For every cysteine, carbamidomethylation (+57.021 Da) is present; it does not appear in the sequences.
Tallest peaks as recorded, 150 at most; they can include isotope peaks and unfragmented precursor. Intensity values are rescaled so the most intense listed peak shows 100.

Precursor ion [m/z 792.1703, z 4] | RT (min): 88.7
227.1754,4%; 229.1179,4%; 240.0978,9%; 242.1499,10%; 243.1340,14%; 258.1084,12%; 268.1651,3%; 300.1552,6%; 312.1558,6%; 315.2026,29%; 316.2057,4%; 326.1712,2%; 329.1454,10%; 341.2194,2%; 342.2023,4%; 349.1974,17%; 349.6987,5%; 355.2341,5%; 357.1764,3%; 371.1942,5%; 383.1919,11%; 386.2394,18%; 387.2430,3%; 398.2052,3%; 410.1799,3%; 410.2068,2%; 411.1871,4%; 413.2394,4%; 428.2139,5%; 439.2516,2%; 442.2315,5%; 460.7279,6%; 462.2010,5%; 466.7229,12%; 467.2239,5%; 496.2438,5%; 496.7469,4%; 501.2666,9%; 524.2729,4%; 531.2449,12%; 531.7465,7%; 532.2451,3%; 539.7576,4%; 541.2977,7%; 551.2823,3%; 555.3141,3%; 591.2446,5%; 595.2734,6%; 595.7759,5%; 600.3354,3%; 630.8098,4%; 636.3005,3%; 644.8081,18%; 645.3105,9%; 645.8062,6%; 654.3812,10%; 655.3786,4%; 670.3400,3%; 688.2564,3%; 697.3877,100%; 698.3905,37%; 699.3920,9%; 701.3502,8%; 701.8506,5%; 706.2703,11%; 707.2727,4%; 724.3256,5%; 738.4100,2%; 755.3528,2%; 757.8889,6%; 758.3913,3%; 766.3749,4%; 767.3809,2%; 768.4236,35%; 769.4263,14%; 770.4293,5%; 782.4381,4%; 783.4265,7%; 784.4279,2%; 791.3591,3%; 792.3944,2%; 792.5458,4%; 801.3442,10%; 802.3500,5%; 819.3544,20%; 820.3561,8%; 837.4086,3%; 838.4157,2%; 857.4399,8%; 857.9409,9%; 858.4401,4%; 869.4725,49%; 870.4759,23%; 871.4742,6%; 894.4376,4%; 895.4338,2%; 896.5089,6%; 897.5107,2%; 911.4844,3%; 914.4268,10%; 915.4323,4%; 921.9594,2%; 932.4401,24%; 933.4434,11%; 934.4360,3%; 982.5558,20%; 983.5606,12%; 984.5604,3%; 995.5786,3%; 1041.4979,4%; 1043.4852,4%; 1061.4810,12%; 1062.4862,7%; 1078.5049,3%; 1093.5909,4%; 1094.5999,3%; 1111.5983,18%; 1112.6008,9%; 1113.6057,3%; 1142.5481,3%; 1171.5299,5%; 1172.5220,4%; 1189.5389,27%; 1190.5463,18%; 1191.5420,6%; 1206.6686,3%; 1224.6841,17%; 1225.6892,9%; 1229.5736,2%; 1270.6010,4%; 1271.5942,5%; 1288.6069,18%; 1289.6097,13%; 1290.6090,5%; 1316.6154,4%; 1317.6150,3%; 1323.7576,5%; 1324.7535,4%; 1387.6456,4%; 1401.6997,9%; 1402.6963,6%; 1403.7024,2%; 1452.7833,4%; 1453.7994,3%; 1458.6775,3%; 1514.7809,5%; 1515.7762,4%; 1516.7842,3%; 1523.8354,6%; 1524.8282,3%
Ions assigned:
- y3 +PAK, 315.2026
- y4 +A, 386.2394
- y5 +D, 501.2666
- y6 +V, 600.3354
- y7 +P, 697.3877
- y7++, 349.1974
- y8 +A, 768.4236
- y9 +T, 869.4725
- y10 +L, 982.5558
- y11 +E, 1111.5983
- y12 +L, 1224.6841
- y13 +V, 1323.7576
- y14 +E, 1452.7833
- y15 +A, 1523.8354
- b5, 462.2010
- b6 +E, 591.2446
- b7 +D, 706.2703
- b8 +L, 819.3544
- b9 +L, 932.4401
- b10 +E, 1061.4810
- b11 +Q, 1189.5389
- b12 +V, 1288.6069
- b13 +L, 1401.6997
- b14 +L, 1514.7809
- y11-H2O, 1093.5909
- y12-H2O, 1206.6686
- b5-CH4SO, 398.2052
- b7-H2O, 688.2564
- b8-CH4SO, 755.3528
- b8-H2O, 801.3442
- b9-H2O, 914.4268
- b11-H2O, 1171.5299
- b12-H2O, 1270.6010
- a8, 791.3591
- int. LL, 227.1754
- int. VE, 229.1179
- int. EQ-H2O, 240.0978
- int. LQ, 242.1499
- int. LE, 243.1340
- int. EQ, 258.1084
- int. APV, 268.1651
- int. AEV, 300.1552
- int. PVD, 312.1558
- int. QAE, 329.1454
- int. QVL, 341.2194
- int. DLL, 342.2023
- int. LLQ, 355.2341
- int. EQV, 357.1764
- int. LEQ, 371.1942
- int. APVD, 383.1919
- int. AEVL, 413.2394
- int. QAEV, 428.2139
- int. LQAE, 442.2315
- int. PVDAPA, 551.2823
- y3 13C, 316.2057
- y7++ 13C, 349.6987
- y4 13C, 387.2430
- y7 13C, 698.3905
- y7 13C2, 699.3920
- b7 13C, 707.2727
- y8 13C, 769.4263
- y8 13C2, 770.4293
- b8-H2O 13C, 802.3500
- b8 13C, 820.3561
- y9 13C, 870.4759
- y9 13C2, 871.4742
- b9-H2O 13C, 915.4323
- b9 13C, 933.4434
- y10 13C, 983.5606
- y10 13C2, 984.5604
- b10 13C, 1062.4862
- y11-H2O 13C, 1094.5999
- y11 13C, 1112.6008
- y11 13C2, 1113.6057
- b11 13C, 1190.5463
- b11 13C2, 1191.5420
- y12 13C, 1225.6892
- b12-H2O 13C, 1271.5942
- b12 13C, 1289.6097
- b12 13C2, 1290.6090
- y13 13C, 1324.7535
- b13 13C, 1402.6963
- b13 13C2, 1403.7024
- b14 13C, 1515.7762
- b14 13C2, 1516.7842
- y15 13C, 1524.8282
Best candidate: M(+15.99)GTGVEDLLEQVLLQAEVLELTAPVDAPAK (confidence 0.99)
Cleavages seen: 23 of 29; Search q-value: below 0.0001; Organism: Cupriavidus necator; Observed mass: 3164.652 Da

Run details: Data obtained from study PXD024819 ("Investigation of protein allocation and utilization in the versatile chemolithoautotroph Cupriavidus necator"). Derived from Cupriavidus necator H16. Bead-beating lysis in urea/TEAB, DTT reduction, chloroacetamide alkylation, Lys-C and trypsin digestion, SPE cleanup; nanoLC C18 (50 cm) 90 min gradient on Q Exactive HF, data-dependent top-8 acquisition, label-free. The sample: strain: H16 (DSM 428); genome: GCA_000009285.2; material: whole cells; setting: chemostat steady state; medium: minimal medium, ammonium limitation (fructose carbon source); dilution rate: 0.20 per hour. The digestion used trypsin. Note that the data were acquired on Q Exactive HF with HCD fragmentation.